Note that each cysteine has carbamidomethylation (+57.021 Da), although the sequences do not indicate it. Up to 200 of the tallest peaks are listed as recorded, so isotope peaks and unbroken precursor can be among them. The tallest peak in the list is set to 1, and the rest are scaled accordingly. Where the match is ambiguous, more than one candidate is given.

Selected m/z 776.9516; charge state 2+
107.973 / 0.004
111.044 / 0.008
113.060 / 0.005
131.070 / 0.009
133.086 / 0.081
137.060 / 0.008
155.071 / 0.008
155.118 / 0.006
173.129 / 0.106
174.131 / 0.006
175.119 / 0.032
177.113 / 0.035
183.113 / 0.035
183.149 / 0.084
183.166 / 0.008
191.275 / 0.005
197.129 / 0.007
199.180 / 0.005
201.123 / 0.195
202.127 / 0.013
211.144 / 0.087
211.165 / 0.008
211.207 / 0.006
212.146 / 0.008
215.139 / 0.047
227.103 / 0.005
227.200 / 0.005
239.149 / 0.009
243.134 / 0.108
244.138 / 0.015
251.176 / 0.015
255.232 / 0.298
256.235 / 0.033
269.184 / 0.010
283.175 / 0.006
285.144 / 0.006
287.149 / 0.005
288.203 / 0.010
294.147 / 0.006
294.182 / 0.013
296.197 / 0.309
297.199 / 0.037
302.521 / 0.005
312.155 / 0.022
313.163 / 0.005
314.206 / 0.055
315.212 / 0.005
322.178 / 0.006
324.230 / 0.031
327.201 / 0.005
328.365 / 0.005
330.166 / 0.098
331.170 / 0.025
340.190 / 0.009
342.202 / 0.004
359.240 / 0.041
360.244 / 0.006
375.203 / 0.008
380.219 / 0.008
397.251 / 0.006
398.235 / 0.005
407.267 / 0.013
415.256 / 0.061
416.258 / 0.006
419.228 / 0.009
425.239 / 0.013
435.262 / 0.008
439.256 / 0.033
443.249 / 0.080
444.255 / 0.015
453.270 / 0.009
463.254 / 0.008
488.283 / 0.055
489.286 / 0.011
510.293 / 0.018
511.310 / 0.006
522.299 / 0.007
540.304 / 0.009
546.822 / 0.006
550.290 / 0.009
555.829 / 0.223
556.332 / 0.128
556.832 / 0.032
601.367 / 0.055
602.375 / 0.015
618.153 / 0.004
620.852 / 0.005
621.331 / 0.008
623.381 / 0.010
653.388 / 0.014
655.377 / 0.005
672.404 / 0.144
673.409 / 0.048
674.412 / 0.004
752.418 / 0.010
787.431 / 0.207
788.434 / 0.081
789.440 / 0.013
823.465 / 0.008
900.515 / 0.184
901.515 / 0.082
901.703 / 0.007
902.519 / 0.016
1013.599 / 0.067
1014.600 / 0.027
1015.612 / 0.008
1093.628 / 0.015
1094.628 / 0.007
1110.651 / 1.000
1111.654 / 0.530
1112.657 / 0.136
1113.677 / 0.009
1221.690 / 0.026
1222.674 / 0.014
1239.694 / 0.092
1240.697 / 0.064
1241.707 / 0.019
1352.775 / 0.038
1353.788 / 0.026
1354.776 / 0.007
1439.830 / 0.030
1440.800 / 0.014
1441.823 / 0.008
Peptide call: ISLEPLLDAIEALR
Reliability: secure
Modifications: none
Mass error: +0.9 ppm
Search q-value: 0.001
Protein match: Uncharacterized protein (CAUS1442_LOCUS610, A0A7R9WMW6)
Neutral mass: 1551.889 Da
Stretches of unproven order: I1-S2
Peak labels: 173.129 = a2; 174.131 = a2 iso1; 175.119 = y1; 183.113 = b2-H2O; 183.149 = int. PL-CO; 201.123 = b2; 202.127 = b2 iso1; 211.144 = int. PL; 212.146 = int. PL iso1; 215.139 = int. LE-CO; 227.103 = int. EP; 243.134 = int. LE; 244.138 = int. LE iso1; 288.203 = y2; 296.197 = b3-H2O; 297.199 = b3-H2O iso1; 312.155 = int. SLE-H2O; 314.206 = b3; 315.212 = b3 iso1; 324.230 = int. PLL; 330.166 = int. SLE; 331.170 = int. SLE iso1; 342.202 = int. LLD; 359.240 = y3; 360.244 = y3 iso1; 415.256 = a4; 416.258 = a4 iso1; 425.239 = b4-H2O; 439.256 = int. PLLD; 443.249 = b4; 444.255 = b4 iso1; 453.270 = int. LEPL; 488.283 = y4; 489.286 = y4 iso1; 510.293 = int. PLLDA; 540.304 = b5; 546.822 = y10-H2O 2+; 555.829 = y10 2+; 556.332 = y10 2+ iso1; 556.832 = y10 2+ iso2; 601.367 = y5; 602.375 = y5 iso1; 623.381 = int. PLLDAI; 653.388 = b6; 655.377 = y6-NH3; 672.404 = y6; 673.409 = y6 iso1; 674.412 = y6 iso2; 787.431 = y7; 788.434 = y7 iso1; 789.440 = y7 iso2; 900.515 = y8; 901.515 = y8 iso1; 902.519 = y8 iso2; 1013.599 = y9; 1014.600 = y9 iso1; 1015.612 = y9 iso2; 1093.628 = y10-NH3; 1094.628 = y10-NH3 iso1; 1110.651 = y10; 1111.654 = y10 iso1; 1112.657 = y10 iso2; 1221.690 = y11-H2O; 1222.674 = y11-NH3; 1239.694 = y11; 1240.697 = y11 iso1; 1241.707 = y11 iso2; 1352.775 = y12; 1353.788 = y12 iso1

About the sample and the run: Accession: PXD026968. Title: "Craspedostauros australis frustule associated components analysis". Taxonomy: Craspedostauros australis. Proteomic characterization of frustule associated components (FACs) from the fouling diatom Craspedostauros australis, to identify the polypeptide (caFAP1) that forms the cell wall coating. Anion-exchange purified FACs were analysed as gel bands, and the whole urea/DTT cell wall extract was analysed in gel pieces. Enzyme: trypsin. Instrument for these spectra: Q Exactive HF.